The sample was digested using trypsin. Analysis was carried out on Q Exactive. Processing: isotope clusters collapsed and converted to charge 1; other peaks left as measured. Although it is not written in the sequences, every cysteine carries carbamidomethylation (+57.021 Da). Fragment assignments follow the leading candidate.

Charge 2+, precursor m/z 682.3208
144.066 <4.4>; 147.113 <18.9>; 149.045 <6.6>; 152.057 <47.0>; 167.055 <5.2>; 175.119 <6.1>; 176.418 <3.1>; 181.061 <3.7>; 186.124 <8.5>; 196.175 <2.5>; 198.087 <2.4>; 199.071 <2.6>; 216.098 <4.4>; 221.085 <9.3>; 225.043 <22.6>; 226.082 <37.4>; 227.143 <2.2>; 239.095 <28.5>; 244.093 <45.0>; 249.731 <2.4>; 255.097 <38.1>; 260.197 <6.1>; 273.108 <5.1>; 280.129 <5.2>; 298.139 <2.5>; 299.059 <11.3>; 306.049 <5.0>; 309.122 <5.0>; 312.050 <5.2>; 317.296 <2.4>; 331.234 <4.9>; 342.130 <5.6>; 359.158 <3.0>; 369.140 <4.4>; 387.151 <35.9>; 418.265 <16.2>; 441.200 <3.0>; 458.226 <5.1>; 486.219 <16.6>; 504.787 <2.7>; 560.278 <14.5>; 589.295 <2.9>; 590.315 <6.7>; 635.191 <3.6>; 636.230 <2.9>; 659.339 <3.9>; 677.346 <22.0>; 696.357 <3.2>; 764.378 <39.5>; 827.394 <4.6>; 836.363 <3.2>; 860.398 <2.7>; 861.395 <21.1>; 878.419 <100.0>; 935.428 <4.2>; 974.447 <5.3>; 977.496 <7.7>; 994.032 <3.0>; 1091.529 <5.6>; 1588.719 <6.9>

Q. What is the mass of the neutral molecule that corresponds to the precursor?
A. From (m/z − 1.00728) × 2 we get 1362.627 Da.

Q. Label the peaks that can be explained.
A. y1 at 147.11; y2 at 260.20; y3 at 331.23; y4 at 418.27; y6 at 590.32; y7 at 677.35; y8 at 764.38; y9 at 878.42; y10 at 977.50; y11 at 1091.53; b1 at 144.07; b2 at 273.11; b3 at 387.15; b4 at 486.22; y7-H2O at 659.34; y9-NH3 at 861.40; b2-H2O at 255.10; b3-H2O at 369.14; a3 at 359.16; a4 at 458.23; int EN-CO at 216.10; int EN-H2O at 226.08; int EN at 244.09

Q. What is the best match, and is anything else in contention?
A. (+42.01)-TENVNSSGDSAIK, probability 0.99